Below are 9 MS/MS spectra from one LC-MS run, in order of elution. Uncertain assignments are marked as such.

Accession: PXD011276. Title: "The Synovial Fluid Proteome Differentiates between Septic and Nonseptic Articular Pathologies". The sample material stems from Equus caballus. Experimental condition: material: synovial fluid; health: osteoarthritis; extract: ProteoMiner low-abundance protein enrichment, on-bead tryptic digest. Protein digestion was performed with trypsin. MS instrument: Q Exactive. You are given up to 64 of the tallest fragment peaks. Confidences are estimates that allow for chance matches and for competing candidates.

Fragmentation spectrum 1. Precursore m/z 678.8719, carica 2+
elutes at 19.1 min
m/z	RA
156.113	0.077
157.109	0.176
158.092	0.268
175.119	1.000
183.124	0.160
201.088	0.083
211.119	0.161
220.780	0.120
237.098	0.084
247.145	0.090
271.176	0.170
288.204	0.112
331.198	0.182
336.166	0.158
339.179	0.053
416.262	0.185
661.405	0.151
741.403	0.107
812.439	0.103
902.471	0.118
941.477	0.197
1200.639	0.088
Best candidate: RAQVSAQAEQLR 99%
Modifications: none | Precursor mass error: +1.7 ppm | Bond coverage: 7 of 11 | Protein match: Apolipoprotein A-IV (APOA4, F6RZ27) | Protein's organism: Equus caballus | Precursor neutral mass: 1355.729 Da | Stretches of unproven order: A2-V4, S5-Q7
Annotation:
- y(1) +R, 175.119
- y(2) +L, 288.204
- y(3) +Q, 416.262
- y(8), 902.471
- y(11) +AQV, 1200.639
- b(7), 741.403
- b(8) +A, 812.439
- b(9) +E, 941.477
- y(1)-H2O, 157.109
- y(1)-NH3, 158.092
- y(2)-NH3, 271.176
- b(2)-NH3, 211.119
- b(3)-NH3, 339.179
- int(AE), 201.088

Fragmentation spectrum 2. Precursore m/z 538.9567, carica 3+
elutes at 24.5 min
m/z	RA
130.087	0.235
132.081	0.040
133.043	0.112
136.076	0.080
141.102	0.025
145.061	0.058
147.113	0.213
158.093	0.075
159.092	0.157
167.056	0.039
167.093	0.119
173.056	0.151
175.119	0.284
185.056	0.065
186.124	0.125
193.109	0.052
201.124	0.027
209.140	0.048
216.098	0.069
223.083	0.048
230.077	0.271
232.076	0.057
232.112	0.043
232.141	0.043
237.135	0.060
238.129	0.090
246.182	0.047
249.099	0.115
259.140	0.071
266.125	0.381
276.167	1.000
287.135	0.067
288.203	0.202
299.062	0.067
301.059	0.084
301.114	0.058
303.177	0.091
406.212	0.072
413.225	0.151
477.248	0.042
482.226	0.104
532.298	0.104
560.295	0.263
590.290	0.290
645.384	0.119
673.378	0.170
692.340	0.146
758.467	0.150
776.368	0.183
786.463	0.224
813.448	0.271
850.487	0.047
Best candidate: (+57.02)-RAQFILHSQAC(+57.02)VK 70%; alternatively anything else 30%
Precursor neutral mass: 1613.848 Da
Annotation:
- y(1) +K, 147.113
- y(2) +V, 246.182
- y(3) +C(+57.02), 406.212
- y(4) +A, 477.248
- y(6) +SQ, 692.340
- b(3) +(+57.02)-RAQ, 413.225
- b(4) +F, 560.295
- b(5) +I, 673.378
- b(6) +L, 786.463
- y(1)-NH3, 130.087
- a(4), 532.298
- a(5), 645.384
- a(6), 758.467
- int(SQA), 287.135
- imm. C(cam), 133.043

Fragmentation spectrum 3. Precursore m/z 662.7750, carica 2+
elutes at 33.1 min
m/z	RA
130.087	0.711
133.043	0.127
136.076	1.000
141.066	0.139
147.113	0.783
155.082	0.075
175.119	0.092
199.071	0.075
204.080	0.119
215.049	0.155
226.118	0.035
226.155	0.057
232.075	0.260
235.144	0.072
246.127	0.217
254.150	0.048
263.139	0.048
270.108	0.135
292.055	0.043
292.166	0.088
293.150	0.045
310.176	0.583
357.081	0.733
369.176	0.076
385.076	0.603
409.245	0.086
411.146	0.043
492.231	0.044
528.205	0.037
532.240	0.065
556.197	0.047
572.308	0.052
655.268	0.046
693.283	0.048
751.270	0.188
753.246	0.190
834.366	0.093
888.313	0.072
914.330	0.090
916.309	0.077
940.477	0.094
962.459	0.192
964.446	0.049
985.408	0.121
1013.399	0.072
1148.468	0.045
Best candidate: AC(+57.02)EPGVDYVYK with an aluminium ion in place of three protons (+23.958 Da); the site is not settled 90%
Precursor neutral mass: 1323.535 Da
Annotation:
- y(1) +K, 147.113
- y(2) +Y, 310.176
- y(3) +V, 409.245
- y(4) +Y, 572.308
- y(8), 940.477
- b(2) +AC(+57.02), 232.075
- b(3) +E(+23.96), 385.076
- b(7), 753.246
- b(8) +Y, 916.309
- y(1)-NH3, 130.087
- y(2)-H2O, 292.166
- y(2)-NH3, 293.150
- a(2), 204.080
- a(3), 357.081
- a(8), 888.313
- int(PG), 155.082
- int(YV-CO), 235.144
- int(PGV), 254.150
- int(YV), 263.139
- int(PGVD), 369.176
- int(PGVDY), 532.240
- imm. C(cam), 133.043
- imm. Y, 136.076

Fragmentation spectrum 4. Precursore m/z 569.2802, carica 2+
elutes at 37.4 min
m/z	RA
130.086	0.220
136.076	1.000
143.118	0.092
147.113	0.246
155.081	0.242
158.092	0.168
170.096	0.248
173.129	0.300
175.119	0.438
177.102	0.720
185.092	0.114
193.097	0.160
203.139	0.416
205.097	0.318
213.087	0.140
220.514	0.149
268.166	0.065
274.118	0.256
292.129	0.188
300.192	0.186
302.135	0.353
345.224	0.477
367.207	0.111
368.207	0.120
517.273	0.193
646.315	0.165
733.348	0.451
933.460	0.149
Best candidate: GFSLSEGDGIR 99%
Modifications: none | Precursor mass error: -0.3 ppm | Bond coverage: 7 of 10 | Protein match: Complement factor H (CFH, F7E3H8) | Protein's organism: Equus caballus | Precursor neutral mass: 1136.546 Da | Stretches of unproven order: G1-F2, G7-D8, G9-I10
Annotation:
- y(1) +R, 175.119
- y(3) +GI, 345.224
- y(5) +GD, 517.273
- y(6) +E, 646.315
- y(7) +S, 733.348
- y(9) +SL, 933.460
- b(2) +GF, 205.097
- b(3) +S, 292.129
- y(1)-NH3, 158.092
- b(3)-H2O, 274.118
- a(2), 177.102

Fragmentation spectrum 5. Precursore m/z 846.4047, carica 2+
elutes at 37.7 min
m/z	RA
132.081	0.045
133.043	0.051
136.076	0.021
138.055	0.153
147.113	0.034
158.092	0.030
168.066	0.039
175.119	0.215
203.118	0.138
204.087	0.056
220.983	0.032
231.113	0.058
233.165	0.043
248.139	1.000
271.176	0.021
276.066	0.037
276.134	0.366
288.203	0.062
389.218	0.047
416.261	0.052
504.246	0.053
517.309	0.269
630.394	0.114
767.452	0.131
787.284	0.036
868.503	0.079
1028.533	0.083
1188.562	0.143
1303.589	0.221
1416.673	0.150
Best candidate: (+57.02)-AFLDC(+57.02)C(+57.02)THITQLR 70%; alternatively anything else 30%
Precursor neutral mass: 1690.795 Da
Annotation:
- y(1) +R, 175.119
- y(2) +L, 288.203
- y(3) +Q, 416.261
- y(4) +T, 517.309
- y(5) +I, 630.394
- y(6) +H, 767.452
- y(7) +T, 868.503
- y(8) +C(+57.02), 1028.533
- y(9) +C(+57.02), 1188.562
- y(10) +D, 1303.589
- y(11) +L, 1416.673
- b(2) +(+57.02)-AF, 276.134
- b(3) +L, 389.218
- b(4) +D, 504.246
- y(1)-NH3, 158.092
- y(2)-NH3, 271.176
- a(2), 248.139
- int(DC(+57.02)), 276.066
- imm. C(cam), 133.043

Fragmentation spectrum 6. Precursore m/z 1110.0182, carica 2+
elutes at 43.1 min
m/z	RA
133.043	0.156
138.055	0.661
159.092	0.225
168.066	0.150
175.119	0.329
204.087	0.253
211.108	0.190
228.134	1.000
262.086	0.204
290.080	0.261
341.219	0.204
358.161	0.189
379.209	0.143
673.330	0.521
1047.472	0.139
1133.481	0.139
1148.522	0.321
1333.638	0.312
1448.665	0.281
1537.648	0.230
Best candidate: VQLEDWN(+0.98)GKTSTADYSTFR 90%
Modifications: deamidation on N7 | Precursor mass error: +1.8 ppm | Bond coverage: 8 of 18 | Protein match: Fibrinogen gamma chain (FGG, F6W2Y1) | Protein's organism: Equus caballus | Precursor neutral mass: 2218.022 Da | Stretches of unproven order: V1-Q2, E4-W6, G8-K9, S11-D14, Y15-F18
Annotation:
- y(1) +R, 175.119
- y(5), 673.330
- y(9), 1047.472
- y(10) +T, 1148.522
- y(12) +GK, 1333.638
- y(13) +N(+0.98), 1448.665
- b(2) +VQ, 228.134
- b(3) +L, 341.219
- b(2)-NH3, 211.108
- int(LED), 358.161
- imm. W, 159.092

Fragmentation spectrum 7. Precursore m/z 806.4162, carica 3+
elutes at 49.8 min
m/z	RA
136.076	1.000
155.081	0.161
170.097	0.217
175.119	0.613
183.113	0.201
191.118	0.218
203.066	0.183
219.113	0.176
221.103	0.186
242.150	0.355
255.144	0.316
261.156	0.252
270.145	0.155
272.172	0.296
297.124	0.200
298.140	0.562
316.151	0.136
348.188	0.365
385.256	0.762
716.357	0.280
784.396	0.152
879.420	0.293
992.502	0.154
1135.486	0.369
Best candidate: DSLQVSTPLRNN(+0.98)VIYSEDLPR 40%; alternatively DSLQVSTPLRN(+0.98)NVIYSEDLPR 40%; alternatively DSLQ(+0.98)VSTPLRNNVIYSEDLPR 10%
Protein match: Vitamin K-dependent protein S (PROS1, A0A3Q2HAN3) | Protein's organism: Equus caballus | Precursor neutral mass: 2416.227 Da
Annotation for the first candidate:
- y(1) +R, 175.119
- y(2) +P, 272.172
- y(3) +L, 385.256
- y(6) +SED, 716.357
- y(7) +Y, 879.420
- y(8) +I, 992.502
- b(2) +DS, 203.066
- b(3) +L, 316.151
- y(2)-NH3, 255.144
- b(3)-H2O, 298.140
- int(LQ), 242.150
- imm. Y, 136.076

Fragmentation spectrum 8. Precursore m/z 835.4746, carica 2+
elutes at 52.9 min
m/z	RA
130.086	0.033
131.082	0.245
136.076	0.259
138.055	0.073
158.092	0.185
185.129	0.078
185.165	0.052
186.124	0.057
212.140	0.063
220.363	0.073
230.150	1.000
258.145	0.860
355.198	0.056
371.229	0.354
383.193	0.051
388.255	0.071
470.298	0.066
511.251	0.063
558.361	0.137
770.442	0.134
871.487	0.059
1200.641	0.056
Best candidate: (+57.02)-TVIVSIETPDGIQIK 70%; alternatively anything else 30%
Precursor neutral mass: 1668.935 Da
Annotation:
- y(3) +QIK, 388.255
- y(5) +GI, 558.361
- y(7) +PD, 770.442
- y(8) +T, 871.487
- y(11) +SIE, 1200.641
- b(2) +(+57.02)-TV, 258.145
- b(3) +I, 371.229
- b(4) +V, 470.298
- y(1)-NH3, 130.086
- a(1), 131.082
- a(2), 230.150
- int(PDGI), 383.193
- int(PDGIQ), 511.251

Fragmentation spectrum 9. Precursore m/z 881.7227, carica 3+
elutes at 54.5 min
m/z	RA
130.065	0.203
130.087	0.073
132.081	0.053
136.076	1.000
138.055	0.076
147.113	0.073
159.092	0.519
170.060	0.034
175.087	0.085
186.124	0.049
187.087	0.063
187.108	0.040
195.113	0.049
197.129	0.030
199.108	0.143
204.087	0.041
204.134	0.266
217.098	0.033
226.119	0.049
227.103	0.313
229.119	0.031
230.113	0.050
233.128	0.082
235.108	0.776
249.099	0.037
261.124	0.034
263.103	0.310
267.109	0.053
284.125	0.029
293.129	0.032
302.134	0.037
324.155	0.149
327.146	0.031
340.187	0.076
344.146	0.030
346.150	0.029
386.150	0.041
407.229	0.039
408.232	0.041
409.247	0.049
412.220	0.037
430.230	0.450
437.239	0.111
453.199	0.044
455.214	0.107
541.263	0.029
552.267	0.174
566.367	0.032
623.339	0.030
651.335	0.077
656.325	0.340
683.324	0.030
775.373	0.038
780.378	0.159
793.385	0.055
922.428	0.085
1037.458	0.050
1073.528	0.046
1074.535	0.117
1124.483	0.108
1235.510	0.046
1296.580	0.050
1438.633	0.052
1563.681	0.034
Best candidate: DFYPPEIDVEWQSN(+0.98)EHPEPEGK 90%
Modifications: deamidation on N14 | Precursor mass error: +0.5 ppm | Bond coverage: 10 of 21 | Protein match: Immunoglobulin heavy constant mu (IGHM, H9GZQ9) | Protein's organism: Equus caballus | Precursor neutral mass: 2642.146 Da | Stretches of unproven order: D1-F2, Y3-E10, W11-Q12, P17-E18, P19-E20
Annotation:
- y(1) +K, 147.113
- y(2) +G, 204.134
- y(4) +PE, 430.230
- y(6) +PE, 656.325
- y(7) +H, 793.385
- y(8) +E, 922.428
- y(9) +N(+0.98), 1037.458
- y(10) +S, 1124.483
- y(12) +WQ, 1438.633
- b(2) +DF, 263.103
- y(1)-NH3, 130.087
- y(2)-H2O, 186.124
- y(2)-NH3, 187.108
- y(4)-H2O, 412.220
- y(5)-H2O, 541.263
- y(7)-H2O, 775.373
- y(11)-NH3, 1235.510
- a(2), 235.108
- int(PP), 195.113
- int(PE-CO), 199.108
- int(PE), 227.103
- int(ID), 229.119
- int(YP-CO), 233.128
- int(EH-H2O), 249.099
- int(YP), 261.124
- int(EH), 267.109
- int(PEG), 284.125
- int(PPE), 324.155
- int(PEI), 340.187
- int(DVE), 344.146
- int(PPEI), 437.239
- int(PEPE), 453.199
- int(PEID), 455.214
- int(PPEID), 552.267
- int(PPEIDV), 651.335
- int(PEIDVE), 683.324
- imm. Y, 136.076
- imm. W, 159.092